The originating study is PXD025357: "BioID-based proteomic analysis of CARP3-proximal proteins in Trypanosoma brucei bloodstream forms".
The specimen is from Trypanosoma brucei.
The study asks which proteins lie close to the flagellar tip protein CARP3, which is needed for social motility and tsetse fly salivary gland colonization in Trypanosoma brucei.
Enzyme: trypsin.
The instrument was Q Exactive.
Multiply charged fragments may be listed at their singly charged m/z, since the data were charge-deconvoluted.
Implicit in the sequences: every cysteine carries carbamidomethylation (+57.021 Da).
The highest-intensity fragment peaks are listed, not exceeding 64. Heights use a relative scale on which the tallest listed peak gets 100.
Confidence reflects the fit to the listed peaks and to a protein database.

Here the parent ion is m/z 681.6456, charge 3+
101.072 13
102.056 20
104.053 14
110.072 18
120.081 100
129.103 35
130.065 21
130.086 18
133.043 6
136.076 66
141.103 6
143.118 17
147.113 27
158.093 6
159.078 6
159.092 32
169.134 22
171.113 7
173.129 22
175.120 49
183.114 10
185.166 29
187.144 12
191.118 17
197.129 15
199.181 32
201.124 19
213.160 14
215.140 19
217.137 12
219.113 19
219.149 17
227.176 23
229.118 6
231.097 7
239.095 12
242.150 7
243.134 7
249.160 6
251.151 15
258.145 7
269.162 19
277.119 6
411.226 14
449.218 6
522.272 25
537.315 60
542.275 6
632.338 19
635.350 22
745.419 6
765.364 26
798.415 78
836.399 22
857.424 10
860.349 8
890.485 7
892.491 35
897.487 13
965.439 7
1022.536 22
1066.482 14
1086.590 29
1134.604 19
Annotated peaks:
120.081 → imm(F)
129.103 → y1-18
159.092 → imm(W)
147.113 → y1
765.364 → y6
836.399 → y7
102.056 → imm(E)
219.113 → b2
130.086 → y1-17
191.118 → a2
104.053 → imm(M)
1066.482 → y9
101.072 → imm(Q)
860.349 → b8-18
965.439 → y8
258.145 → y2-18
Sequence: FAEGAEWSVTEAVQMMEK
How sure: highly likely, 90%
Monoisotopic mass: 2041.9125 Da
Precursor mass error: +1.2 ppm
Cleavages seen: 6 of 17
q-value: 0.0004
Protein: Eukaryotic translation initiation factor 3 subunit L (Tb10.70.2570, Q38BD7)
Organism: Trypanosoma brucei
Measured neutral mass: 2041.915 Da